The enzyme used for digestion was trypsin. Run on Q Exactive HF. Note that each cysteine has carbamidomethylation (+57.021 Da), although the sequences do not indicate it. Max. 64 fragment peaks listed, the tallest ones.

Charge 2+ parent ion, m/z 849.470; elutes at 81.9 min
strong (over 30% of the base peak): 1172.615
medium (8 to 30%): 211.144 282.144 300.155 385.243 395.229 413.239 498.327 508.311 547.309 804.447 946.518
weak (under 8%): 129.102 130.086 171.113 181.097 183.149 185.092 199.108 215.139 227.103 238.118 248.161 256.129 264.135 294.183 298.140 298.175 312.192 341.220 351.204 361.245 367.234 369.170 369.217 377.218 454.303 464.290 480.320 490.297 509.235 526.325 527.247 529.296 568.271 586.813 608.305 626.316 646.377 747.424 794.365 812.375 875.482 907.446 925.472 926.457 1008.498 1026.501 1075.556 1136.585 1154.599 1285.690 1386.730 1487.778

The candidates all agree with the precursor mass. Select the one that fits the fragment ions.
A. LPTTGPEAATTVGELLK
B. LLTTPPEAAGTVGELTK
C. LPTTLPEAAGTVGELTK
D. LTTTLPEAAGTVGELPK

The answer is LPTTLPEAAGTVGELTK, option C.

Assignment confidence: near certain, 99%
Peak labels:
y_12+ 1172.615
b_4-H2O+ 395.229
b_4+ 413.239
internal-PTT-H2O 282.144
a_5+ 498.327
y_8+ 804.447
y_10+ 946.518
y_5+ 547.309
a_4+ 385.243
internal-PTT 300.155
b_2+ 211.144
b_5-H2O+ 508.311
internal-PT 199.108
y_12-H2O+ 1154.599
a_2+ 183.149
y_9+ 875.482
y_13+ 1285.690
b_5+ 526.325
y_12++ 586.813
y_15+ 1487.778
y_6+ 646.377
y_14+ 1386.730
y_11+ 1075.556
b_3+ 312.192
y_2+ 248.161
internal-PEA 298.140
y_7+ 747.424
y_1-H2O+ 129.102
internal-PE 227.103
internal-PT-H2O 181.097
y_3+ 361.245
y_1-NH3+ 130.086
internal-PEAAGT 527.247
internal-TL 215.139
b_3-H2O+ 294.183
internal-PT-CO 171.113
y_5-H2O+ 529.296